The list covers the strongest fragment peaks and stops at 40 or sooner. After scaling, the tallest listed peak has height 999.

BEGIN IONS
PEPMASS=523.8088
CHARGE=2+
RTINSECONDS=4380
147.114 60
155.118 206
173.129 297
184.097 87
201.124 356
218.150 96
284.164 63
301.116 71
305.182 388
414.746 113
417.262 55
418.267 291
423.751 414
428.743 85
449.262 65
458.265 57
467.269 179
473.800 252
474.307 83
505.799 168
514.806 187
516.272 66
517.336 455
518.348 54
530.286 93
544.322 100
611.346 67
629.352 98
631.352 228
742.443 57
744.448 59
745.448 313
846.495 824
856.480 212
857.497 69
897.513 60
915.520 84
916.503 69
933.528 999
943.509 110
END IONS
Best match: LSTK[Succinyl]VISAK, 0.99
Theoretical neutral mass: 1045.6019 Da; Mass error: +1.1 ppm; Cleavages seen: 8 of 8; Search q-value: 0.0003; Neutral mass: 1045.603 Da
What each peak is: 147.114 [y(1)]; 173.129 [a(2)]; 201.124 [b(2)]; 218.150 [y(2)]; 284.164 [b(3)-H2O]; 305.182 [y(3)]; 414.746 [y(7)-H2O(2+)]; 418.267 [y(4)]; 423.751 [y(7)(2+)]; 458.265 [y(8)-H2O(2+)]; 467.269 [y(8)(2+)]; 514.806 [prec-H2O(2+)]; 516.272 [STK[Succinyl]V internal]; 517.336 [y(5)]; 530.286 [b(4)]; 611.346 [b(5)-H2O]; 629.352 [b(5)]; 742.443 [b(6)]; 745.448 [y(6)]; 846.495 [y(7)]; 915.520 [y(8)-H2O]; 916.503 [y(8)-NH3]; 933.528 [y(8)]

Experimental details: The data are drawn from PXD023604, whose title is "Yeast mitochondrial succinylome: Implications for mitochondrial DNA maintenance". Sample from Saccharomyces cerevisiae. Conditions of this sample: material: mitochondria (mitoplasts); genotype: wild type; extract: anti-succinyllysine enrichment. Protein digestion was performed with trypsin. Spectra were recorded on LTQ Orbitrap Elite using HCD fragmentation.